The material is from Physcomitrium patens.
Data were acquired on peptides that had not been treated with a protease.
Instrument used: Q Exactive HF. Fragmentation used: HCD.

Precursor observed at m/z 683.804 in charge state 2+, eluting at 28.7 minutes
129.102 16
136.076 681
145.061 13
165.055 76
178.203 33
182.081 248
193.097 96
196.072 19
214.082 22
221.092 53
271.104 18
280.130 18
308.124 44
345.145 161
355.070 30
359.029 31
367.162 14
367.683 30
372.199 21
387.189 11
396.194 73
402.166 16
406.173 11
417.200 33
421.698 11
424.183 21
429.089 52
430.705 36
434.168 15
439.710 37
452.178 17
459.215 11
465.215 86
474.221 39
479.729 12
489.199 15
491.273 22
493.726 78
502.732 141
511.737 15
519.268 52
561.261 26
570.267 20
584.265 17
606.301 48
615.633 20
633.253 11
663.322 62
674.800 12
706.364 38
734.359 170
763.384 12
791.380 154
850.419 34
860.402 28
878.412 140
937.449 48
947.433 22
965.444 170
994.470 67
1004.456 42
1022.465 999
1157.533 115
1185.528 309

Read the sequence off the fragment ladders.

The neutral mass is 1365.593 Da for the 2+ precursor at m/z 683.804.

With water plus a proton (19.018) as the starting point, the y ladder from the C-terminus reads:
y1 182.081: +163.063 = Y
y2 345.145: +163.064 = Y
y3 402.166: +57.021 = G
y4 489.199: +87.033 = S
y6 633.253: +144.054 = a gap that fits G + S (order open)
Spacing between the final y ion and MH+: 733.35 = an unread stretch

b ladder, starting at 1.007 for a proton, read from the N-terminus:
b? 372.199: +371.192 = an unread stretch
b? 519.268: +147.069 = F
b? 606.301: +87.033 = S
b? 663.322: +57.021 = G
b? 734.359: +71.037 = A
b? 791.380: +57.021 = G
b? 878.412: +87.032 = S
b? 965.444: +87.032 = S
b? 1022.465: +57.021 = G
b? 1185.528: +163.063 = Y
Last b ion to MH+ minus water: 163.06 = Y

What the steps support is [371.192]FSGAGSSGYY; they leave the rest open.

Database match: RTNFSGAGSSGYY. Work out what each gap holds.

Gap 371.192 -> RTN (371.192)
Its calculated mass is 1365.595 Da, and the precursor gives 1365.593.

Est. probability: 0.99
Explained peaks: 136.076 (Y immonium); 145.061 (int(SG)); 182.081 (y1); 193.097 (int(GY-CO)); 221.092 (int(GY)); 308.124 (int(SGY)); 345.145 (y2); 367.683 (b7^2); 372.199 (b3); 387.189 (b8-H2O^2); 396.194 (b8^2); 402.166 (y3); 406.173 (int(NFSG)); 430.705 (b9-H2O^2); 439.710 (b9^2); 474.221 (b10-H2O^2); 489.199 (y4); 491.273 (a4); 502.732 (b11-H2O^2); 511.737 (b11^2); 519.268 (b4); 584.265 (b12-H2O^2); 606.301 (b5); 633.253 (y6); 663.322 (b6); 674.800 (precursor-H2O^2); 706.364 (a7); 734.359 (b7); 763.384 (a8); 791.380 (b8); 850.419 (a9); 860.402 (b9-H2O); 878.412 (b9); 937.449 (a10); 947.433 (b10-H2O); 965.444 (b10); 994.470 (a11); 1004.456 (b11-H2O); 1022.465 (b11); 1157.533 (a12); 1185.528 (b12)